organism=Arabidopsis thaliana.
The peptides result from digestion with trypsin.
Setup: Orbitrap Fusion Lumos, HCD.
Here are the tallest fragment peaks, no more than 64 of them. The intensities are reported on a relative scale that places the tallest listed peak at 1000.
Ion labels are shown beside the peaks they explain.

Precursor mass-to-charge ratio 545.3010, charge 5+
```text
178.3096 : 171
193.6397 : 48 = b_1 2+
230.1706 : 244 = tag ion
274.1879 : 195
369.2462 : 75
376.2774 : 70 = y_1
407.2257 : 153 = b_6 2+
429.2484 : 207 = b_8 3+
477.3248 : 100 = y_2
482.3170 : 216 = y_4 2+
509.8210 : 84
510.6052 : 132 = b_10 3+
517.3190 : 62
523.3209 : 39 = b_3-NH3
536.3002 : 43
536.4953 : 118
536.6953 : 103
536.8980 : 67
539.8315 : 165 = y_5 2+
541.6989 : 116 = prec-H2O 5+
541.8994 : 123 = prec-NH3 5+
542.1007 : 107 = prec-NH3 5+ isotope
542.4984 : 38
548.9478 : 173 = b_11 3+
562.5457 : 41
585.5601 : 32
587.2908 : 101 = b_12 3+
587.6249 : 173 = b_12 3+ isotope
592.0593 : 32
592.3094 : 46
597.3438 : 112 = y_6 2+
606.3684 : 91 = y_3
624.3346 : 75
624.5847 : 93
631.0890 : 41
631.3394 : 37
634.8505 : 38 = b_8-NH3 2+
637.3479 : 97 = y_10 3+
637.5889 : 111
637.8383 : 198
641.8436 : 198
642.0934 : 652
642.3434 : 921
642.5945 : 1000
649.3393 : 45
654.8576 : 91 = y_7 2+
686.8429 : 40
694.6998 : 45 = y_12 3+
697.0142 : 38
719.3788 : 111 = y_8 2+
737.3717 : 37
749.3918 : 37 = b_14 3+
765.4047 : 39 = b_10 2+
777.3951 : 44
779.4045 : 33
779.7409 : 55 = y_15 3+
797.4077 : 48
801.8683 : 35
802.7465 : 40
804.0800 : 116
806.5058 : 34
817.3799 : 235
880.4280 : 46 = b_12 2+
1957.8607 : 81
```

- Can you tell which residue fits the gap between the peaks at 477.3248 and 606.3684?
  The difference is 129.0436, which corresponds to glutamate (E), residue mass 129.0426.

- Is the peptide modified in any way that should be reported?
  Yes, the peptide is modified: a TMT 6/10/11-plex tag on the N-terminus, a TMT 6/10/11-plex tag on K7, a TMT 6/10/11-plex tag on K13 and a TMT 6/10/11-plex tag on K16.

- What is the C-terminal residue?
  Residue: lysine (K).

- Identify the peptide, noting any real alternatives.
  [+229.1629]-RPGTGDK[+229.1629]DEDDDK[+229.1629]ETK[+229.1629] (0.99)

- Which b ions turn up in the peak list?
  b1, b6, b8, b10, b11, b12 and b14.

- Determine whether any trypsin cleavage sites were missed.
  Number missed: 2, directly after K7 and K13.

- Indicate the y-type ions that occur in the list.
  y1, y2, y3, y4, y5, y6, y7, y8, y10, y12 and y15.